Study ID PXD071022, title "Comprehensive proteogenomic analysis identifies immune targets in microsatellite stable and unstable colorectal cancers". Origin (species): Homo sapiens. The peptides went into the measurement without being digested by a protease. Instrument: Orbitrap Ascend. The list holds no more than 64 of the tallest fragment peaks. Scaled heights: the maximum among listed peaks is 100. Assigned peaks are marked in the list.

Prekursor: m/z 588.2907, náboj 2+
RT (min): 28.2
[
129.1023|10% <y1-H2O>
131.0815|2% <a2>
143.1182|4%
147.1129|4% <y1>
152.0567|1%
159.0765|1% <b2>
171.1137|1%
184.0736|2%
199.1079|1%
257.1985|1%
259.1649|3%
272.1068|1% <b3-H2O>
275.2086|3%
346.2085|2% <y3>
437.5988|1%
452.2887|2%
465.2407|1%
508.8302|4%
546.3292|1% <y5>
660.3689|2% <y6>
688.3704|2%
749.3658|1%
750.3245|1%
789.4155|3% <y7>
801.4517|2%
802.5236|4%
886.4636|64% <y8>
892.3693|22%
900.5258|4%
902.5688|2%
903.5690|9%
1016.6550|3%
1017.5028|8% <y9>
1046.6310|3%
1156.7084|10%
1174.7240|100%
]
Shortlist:
  ASMPENTVAQK, near certain, 99%
Mods: none
Share of listed intensity explained: 35%
Cleavages seen: 7 of 10
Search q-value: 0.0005
Protein match: Myosin-10 (MYH10, P35580)
Residues: 370-380
Taxon: Homo sapiens
Observed mass: 1174.567 Da